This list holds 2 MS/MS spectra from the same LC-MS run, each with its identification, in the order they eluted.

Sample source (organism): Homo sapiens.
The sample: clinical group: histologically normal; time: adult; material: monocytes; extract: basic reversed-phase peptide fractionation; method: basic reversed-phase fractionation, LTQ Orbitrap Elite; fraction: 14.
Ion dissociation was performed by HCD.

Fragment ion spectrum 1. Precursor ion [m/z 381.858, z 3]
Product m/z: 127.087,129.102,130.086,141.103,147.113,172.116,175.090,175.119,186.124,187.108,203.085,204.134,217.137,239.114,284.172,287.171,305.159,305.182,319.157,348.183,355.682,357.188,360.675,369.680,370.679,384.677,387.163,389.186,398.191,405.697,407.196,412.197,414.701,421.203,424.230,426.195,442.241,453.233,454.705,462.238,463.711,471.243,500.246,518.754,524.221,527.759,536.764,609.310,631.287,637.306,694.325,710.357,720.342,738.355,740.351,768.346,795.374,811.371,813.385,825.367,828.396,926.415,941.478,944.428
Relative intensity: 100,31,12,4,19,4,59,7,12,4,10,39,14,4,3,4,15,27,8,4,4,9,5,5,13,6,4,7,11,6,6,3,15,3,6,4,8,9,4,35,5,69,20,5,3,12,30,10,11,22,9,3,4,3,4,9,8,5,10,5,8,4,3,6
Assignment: AMLDRDHTGK
Match confidence: 0.99
Ions assigned:
147.11	y1 +K
204.13	y2 +G
305.18	y3 +T
442.24	y4 +H
357.19	y6²⁺ +RD
828.40	y7 +D
414.70	y7²⁺
941.48	y8 +L
471.24	y8²⁺
536.76	y9²⁺ +M
203.09	b2 +AM
129.10	y1-H2O
130.09	y1-NH3
186.12	y2-H2O
187.11	y2-NH3
287.17	y3-H2O
424.23	y4-H2O
348.18	y6-H2O²⁺
811.37	y7-NH3
405.70	y7-H2O²⁺
462.24	y8-H2O²⁺
527.76	y9-H2O²⁺
175.09	a2
239.11	HT internal
387.16	DRD internal
500.25	LDRD internal
524.22	DRDH internal

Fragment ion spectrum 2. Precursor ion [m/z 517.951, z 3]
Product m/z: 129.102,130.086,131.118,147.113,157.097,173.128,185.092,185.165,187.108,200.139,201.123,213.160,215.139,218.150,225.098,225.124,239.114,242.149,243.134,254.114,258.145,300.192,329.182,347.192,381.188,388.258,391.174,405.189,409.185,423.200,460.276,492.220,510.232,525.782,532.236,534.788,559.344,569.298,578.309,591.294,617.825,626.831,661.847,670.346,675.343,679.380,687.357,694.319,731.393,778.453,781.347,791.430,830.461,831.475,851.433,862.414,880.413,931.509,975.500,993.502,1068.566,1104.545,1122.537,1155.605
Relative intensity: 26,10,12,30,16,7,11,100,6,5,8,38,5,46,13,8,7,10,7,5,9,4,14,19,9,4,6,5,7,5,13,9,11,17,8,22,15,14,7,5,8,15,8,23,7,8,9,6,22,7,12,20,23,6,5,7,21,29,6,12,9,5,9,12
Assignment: VLSPSHTVGDVLEAK
Match confidence: 0.99
Ions assigned:
147.11	y1 +K
218.15	y2 +A
347.19	y3 +E
460.28	y4 +L
559.34	y5 +V
731.39	y7 +GD
830.46	y8 +V
931.51	y9 +T
1068.57	y10 +H
534.79	y10²⁺
1155.61	y11 +S
578.31	y11²⁺
626.83	y12²⁺ +P
670.35	y13²⁺ +S
213.16	b2 +VL
300.19	b3 +S
993.50	b10
129.10	y1-H2O
130.09	y1-NH3
200.14	y2-H2O
201.12	y2-NH3
329.18	y3-H2O
525.78	y10-H2O²⁺
569.30	y11-H2O²⁺
617.83	y12-H2O²⁺
185.17	a2
157.10	VG internal
185.09	SP internal
215.14	LE-CO internal
225.10	SH internal
225.12	LE-H2O internal
239.11	HT internal
243.13	LE internal
258.15	TVG internal
409.19	SPSH internal
423.20	PSHT internal